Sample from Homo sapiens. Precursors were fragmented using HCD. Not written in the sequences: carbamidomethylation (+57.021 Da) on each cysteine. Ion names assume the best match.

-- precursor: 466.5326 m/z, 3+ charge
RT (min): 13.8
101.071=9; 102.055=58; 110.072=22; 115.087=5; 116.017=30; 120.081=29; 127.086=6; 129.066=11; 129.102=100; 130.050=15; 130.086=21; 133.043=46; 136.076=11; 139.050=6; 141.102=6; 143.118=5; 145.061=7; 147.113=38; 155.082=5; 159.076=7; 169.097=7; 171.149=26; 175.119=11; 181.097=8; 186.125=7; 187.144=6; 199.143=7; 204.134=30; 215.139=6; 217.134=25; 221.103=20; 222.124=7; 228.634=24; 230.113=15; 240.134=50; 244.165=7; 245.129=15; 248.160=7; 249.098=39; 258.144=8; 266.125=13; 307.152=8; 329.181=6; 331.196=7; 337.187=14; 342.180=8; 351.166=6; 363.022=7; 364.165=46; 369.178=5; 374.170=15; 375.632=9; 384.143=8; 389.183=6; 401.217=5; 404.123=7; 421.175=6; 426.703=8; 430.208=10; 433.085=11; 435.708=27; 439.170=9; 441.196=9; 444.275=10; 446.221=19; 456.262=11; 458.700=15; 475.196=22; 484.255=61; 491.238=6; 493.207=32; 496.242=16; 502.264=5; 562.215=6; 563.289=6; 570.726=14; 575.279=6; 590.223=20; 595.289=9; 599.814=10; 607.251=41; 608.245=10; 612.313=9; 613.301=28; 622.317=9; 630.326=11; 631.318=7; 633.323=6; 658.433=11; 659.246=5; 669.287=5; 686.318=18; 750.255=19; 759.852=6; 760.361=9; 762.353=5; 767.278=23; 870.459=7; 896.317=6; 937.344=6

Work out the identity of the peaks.
y1+ 147.113
y2+ 204.134
y3+ 364.165
y4+ 493.207
y5+ 607.251
y6+ 767.278
y6++ 384.143
y7+ 896.317
y9++ 570.726
b2+ 258.144
b4+ 502.264
y1-H2O+ 129.102
y1-NH3+ 130.086
y2-H2O+ 186.125
y4-H2O+ 475.196
y5-NH3+ 590.223
y6-NH3+ 750.255
y6-NH3++ 375.632
y9-NH3++ 562.215
b2-H2O+ 240.134
b3-H2O+ 337.187
b3-H2O++ 169.097
b4-H2O+ 484.255
b5-H2O+ 613.301
b5-H2O++ 307.152
a1+ 102.055
internal-PFE 374.170
internal-ECN 404.123
immonium F 120.081
immonium C(cam) 133.043

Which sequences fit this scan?
EKPFECNECGK - firm, 99%